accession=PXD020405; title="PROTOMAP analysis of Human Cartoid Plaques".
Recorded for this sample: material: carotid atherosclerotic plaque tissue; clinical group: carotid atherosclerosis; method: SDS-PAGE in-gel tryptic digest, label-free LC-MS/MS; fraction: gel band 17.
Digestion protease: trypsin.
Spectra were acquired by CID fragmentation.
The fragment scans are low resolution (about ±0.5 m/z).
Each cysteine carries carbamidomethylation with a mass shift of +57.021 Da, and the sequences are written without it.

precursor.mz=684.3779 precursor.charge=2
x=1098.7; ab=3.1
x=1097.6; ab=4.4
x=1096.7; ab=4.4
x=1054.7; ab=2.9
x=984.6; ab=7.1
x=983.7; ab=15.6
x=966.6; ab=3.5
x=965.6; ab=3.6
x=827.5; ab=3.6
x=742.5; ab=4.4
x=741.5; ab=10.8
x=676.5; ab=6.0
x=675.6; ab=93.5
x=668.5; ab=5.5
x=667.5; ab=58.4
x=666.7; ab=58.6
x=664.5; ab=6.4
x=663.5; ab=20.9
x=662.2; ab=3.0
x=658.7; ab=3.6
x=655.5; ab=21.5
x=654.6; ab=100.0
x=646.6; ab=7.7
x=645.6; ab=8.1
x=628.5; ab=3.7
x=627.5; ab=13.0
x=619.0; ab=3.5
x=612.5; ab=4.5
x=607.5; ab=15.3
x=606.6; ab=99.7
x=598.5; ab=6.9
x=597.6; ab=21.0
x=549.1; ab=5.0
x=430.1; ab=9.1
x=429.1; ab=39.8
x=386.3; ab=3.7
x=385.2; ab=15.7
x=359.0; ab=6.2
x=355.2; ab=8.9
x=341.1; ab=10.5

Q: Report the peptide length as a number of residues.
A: 12 residues long.

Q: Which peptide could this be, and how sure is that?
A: RLDINEGAARPR
ID confidence: almost certain, 99%
Other candidates: none

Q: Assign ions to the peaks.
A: b3 = 385.2, b3 isotope = 386.3, b11++ or y11-H2O++ = 597.6, y11++ = 606.6, b5 = 612.5, y6 = 627.5, y6 isotope = 628.5, precursor-H2O++ = 675.6, b6 = 741.5, b6 isotope = 742.5, y9-H2O = 965.6, y9 = 983.7, y9 isotope = 984.6, b10 = 1096.7

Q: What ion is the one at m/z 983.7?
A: Peak m/z 983.7 -> y9: the last 9 residues (INEGAARPR), charge 1+.

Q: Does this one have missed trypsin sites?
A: 1: after R1.

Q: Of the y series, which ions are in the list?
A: y6, y9 and y11.